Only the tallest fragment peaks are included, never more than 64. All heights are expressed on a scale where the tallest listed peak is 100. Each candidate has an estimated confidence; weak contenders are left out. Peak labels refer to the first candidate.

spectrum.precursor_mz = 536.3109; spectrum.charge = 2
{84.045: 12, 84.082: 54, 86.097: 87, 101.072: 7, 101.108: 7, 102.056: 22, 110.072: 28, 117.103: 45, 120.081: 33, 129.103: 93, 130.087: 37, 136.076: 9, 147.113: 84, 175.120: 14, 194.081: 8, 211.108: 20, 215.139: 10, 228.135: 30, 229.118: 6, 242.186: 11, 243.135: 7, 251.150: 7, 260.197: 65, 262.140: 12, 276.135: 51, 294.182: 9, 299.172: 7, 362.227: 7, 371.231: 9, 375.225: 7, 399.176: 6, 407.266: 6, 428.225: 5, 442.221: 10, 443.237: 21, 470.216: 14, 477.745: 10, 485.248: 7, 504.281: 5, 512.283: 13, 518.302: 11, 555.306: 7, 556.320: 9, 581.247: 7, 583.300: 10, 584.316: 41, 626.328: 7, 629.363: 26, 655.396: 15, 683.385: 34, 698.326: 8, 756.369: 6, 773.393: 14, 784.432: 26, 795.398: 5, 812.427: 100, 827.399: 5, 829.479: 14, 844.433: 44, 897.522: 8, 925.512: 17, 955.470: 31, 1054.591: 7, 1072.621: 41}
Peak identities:
84.05	imm(E-H2O)
84.08	imm(K-NH3)
86.10	imm(L/I)
101.11	imm(K)
102.06	imm(E)
129.10	y1-H2O
130.09	y1-NH3
147.11	y1
242.19	y2-H2O
260.20	y2
371.23	y3-H2O
428.23	b4
485.25	b5
556.32	a6
584.32	b6
683.39	b7
784.43	a8
795.40	b8-NH3
812.43	b8
897.52	a9
925.51	b9
Peptide: RAAEGVVELK, almost certain
Precursor error: -1.1 ppm
Intensity explained: 53%
Protein match: Proline--tRNA ligase (proS1, A0ABY3YXE9)
Residues: 536-545
Neutral mass: 1070.607 Da
Order not fixed by the main ion series: R1-E4

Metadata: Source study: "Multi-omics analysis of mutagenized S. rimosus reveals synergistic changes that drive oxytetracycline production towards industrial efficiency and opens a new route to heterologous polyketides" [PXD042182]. The sample analysed here came from Streptomyces rimosus subsp. rimosus. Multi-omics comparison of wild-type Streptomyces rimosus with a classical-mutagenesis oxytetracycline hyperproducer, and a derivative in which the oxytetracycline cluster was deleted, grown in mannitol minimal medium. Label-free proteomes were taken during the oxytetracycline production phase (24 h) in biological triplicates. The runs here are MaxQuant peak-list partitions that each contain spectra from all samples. Sample details: material: cells. The protease here was trypsin. Recorded on Q Exactive HF. Peaks come from MaxQuant's processed lists, in which most multiply charged fragments are given as 1+.